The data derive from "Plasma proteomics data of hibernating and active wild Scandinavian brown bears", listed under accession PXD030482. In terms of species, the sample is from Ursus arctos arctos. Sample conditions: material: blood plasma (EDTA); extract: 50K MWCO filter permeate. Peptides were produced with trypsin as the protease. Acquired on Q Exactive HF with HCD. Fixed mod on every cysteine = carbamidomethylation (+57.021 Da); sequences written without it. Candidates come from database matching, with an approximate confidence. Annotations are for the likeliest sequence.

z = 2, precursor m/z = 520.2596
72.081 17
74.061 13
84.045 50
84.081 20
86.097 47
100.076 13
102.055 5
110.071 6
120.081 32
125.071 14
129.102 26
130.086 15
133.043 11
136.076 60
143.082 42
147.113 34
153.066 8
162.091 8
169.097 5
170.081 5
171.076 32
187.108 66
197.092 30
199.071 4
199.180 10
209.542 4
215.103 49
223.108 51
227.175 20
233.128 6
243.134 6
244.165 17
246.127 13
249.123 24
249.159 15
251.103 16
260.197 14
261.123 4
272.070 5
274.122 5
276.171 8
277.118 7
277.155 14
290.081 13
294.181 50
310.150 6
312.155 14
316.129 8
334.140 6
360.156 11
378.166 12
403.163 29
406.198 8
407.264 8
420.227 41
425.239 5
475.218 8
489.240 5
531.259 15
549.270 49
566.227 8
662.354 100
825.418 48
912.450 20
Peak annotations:
y_1 +K 147.113
y_2 +I 260.197
y_3 +C 420.227
y_4 +E 549.270
y_5 +L 662.354
y_6 +Y 825.418
y_7 +S 912.450
b_2 +(+26)-TS 215.103
b_3 +Y 378.166
y_1-H2O 129.102
y_1-NH3 130.086
y_4-H2O 531.259
b_2-H2O 197.092
b_3-H2O 360.156
a_1 100.076
a_2 187.108
int(SY-CO) 223.108
int(LE) 243.134
int(CI-CO) 246.127
int(YL-CO) 249.159
int(SY) 251.103
int(EC-H2O) 272.070
int(CI) 274.122
int(YL) 277.155
int(EC) 290.081
int(LEC) 403.163
int(YLE) 406.198
int(YLEC) 566.227
imm T 74.061
imm E-H2O 84.045
imm K-NH3 84.081
imm L/I 86.097
imm E 102.055
imm C(cam) 133.043
imm Y 136.076
Proposed peptides:
#1 (+26)-TSYLECIK, 85%
#2 other, 15%
Bond coverage: 7 of 7
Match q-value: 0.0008
Neutral mass: 1038.505 Da
Residues the ladder does not order: none